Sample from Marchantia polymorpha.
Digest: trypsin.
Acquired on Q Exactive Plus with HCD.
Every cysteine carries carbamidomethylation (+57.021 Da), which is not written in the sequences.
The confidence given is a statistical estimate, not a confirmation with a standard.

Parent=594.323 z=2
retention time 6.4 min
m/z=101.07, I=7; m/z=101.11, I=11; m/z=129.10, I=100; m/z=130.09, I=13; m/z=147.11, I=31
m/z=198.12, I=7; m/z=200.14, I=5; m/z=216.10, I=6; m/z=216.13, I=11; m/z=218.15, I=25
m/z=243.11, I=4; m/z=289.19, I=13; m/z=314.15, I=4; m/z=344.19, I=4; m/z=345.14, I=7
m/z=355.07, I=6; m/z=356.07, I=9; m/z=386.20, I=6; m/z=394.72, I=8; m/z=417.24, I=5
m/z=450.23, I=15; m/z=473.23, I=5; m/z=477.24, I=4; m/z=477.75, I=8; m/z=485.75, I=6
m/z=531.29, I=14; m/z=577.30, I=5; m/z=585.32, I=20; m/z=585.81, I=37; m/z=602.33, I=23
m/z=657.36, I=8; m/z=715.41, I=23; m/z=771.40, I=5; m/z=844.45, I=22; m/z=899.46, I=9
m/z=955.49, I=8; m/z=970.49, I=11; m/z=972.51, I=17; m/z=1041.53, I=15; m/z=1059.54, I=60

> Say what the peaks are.
- 147.11: y1 +K
- 218.15: y2 +A
- 289.19: y3 +A
- 417.24: y4 +Q
- 531.29: y5 +N
- 602.33: y6 +A
- 715.41: y7 +L
- 844.45: y8 +E
- 972.51: y9 +Q
- 1059.54: y10 +S
- 216.13: b2 +KS
- 344.19: b3 +Q
- 473.23: b4 +E
- 657.36: b6 +LA
- 771.40: b7 +N
- 386.20: b7++
- 899.46: b8 +Q
- 450.23: b8++
- 970.49: b9 +A
- 485.75: b9++
- 1041.53: b10 +A
- 129.10: y1-H2O
- 130.09: y1-NH3
- 200.14: y2-H2O
- 955.49: y9-NH3
- 477.75: y9-H2O++
- 198.12: b2-H2O
- 477.24: b9-NH3++
- 101.11: a1
- 585.32: precursor-H2O++
- 585.81: precursor-NH3++
- 216.10: int(SQ)
- 243.11: int(NQ)
- 314.15: int(ANQ)
- 345.14: int(SQE)
- 101.07: imm(Q)

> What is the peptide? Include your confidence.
{"KSQELANQAAK": "high"}

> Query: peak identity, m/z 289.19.
m/z 289.19 corresponds to y3, i.e. the last 3 residues (AAK), charge 1+.

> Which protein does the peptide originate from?
BSD domain-containing protein (AXG93_4170s1080, A0A176VM29), residues 18 to 28.

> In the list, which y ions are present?
y1, y2, y3, y4, y5, y6, y7, y8, y9 and y10.